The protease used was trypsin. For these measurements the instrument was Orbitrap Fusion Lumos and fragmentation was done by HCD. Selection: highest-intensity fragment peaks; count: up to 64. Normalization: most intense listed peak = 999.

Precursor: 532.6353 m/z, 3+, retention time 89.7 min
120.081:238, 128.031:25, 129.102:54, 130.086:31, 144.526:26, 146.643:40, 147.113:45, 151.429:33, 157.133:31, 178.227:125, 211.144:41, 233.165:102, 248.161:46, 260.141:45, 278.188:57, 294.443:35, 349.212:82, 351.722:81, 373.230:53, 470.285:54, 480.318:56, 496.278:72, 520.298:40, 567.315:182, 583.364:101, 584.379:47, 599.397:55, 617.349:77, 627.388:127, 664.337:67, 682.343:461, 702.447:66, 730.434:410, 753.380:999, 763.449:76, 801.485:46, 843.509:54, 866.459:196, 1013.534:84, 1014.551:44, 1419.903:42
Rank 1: MKLPIFIADAFTTK
Match confidence: 99%
Elemental formula: C76H122N16O19S; Theoretical neutral mass: 1594.8793 Da; Matched intensity: 73%; Cleavages seen: 12 of 13; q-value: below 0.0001; Observed mass: 1594.884 Da
Assigned peaks: 120.08 immonium F, 129.10 y1-H2O, 130.09 y1-NH3, 147.11 y1, 211.14 internal LP, 248.16 y2, 260.14 b2, 349.21 y3, 373.23 b3, 470.29 b4, 496.28 y4, 567.32 y5, 583.36 b5, 664.34 y6-H2O, 682.34 y6, 730.43 b6, 753.38 y7, 843.51 b7, 866.46 y8, 1013.53 y9